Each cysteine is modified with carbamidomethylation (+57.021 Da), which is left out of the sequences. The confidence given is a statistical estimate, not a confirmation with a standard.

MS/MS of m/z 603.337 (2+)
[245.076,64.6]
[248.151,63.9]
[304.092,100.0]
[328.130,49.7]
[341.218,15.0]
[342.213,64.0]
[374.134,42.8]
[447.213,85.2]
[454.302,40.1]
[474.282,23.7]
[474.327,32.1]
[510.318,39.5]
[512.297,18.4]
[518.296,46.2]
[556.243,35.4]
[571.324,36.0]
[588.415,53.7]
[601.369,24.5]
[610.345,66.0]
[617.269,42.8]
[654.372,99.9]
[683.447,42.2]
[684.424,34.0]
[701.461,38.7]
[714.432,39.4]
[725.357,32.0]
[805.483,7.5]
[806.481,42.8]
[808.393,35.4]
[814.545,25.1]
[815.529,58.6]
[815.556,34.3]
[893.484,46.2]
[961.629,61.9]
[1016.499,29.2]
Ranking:
* EDFLNLLLTK: 90%
Calculated monoisotopic mass: 1204.6703 Da
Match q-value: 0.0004
Stretches of unproven order: E1-D2, N5-L6, L7-K10
Labelled peaks:
474.327	y4
701.461	y6 +NL
814.545	y7 +L
245.076	b2 +ED
683.447	y6-H2O
684.424	y6-NH3
374.134	b3-H2O

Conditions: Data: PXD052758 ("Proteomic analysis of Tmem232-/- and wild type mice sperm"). The analysed material came from Mus musculus. Sample details: material: sperm from caudal epididymis; time: 8 weeks old; multiplexed genotypes: Tmem232 knockout and wild type. Protein cleavage by trypsin. The mass spectrometer used for acquisition was timsTOF Pro. Peaks come from MaxQuant's processed lists, in which most multiply charged fragments are given as 1+.